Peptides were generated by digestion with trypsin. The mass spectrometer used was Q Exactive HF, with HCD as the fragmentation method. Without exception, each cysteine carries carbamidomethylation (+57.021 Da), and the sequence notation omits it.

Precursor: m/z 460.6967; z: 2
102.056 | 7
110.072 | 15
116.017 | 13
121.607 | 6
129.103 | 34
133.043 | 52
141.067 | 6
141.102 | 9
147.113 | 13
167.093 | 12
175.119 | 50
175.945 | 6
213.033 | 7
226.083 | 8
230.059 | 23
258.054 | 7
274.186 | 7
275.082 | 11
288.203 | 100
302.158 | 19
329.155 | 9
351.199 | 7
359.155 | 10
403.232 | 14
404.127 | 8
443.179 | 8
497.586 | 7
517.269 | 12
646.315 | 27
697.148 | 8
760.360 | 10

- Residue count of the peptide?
  7 residues in total.

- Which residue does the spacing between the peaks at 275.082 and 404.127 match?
  With a residue mass of 129.043, glutamate (E) matches the gap of 129.045.

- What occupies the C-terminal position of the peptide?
  Arginine [R].

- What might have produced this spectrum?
  CNENDIR
Probability: 99%

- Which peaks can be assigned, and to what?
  {"y2": 288.203, "a1": 133.043, "y1": 175.119, "y5": 646.315, "y3": 403.232, "y4": 517.269, "b2": 275.082, "y6": 760.360, "b3": 404.127, "b2-NH3": 258.054, "immonium E": 102.056}

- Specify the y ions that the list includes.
  y1, y2, y3, y4, y5 and y6.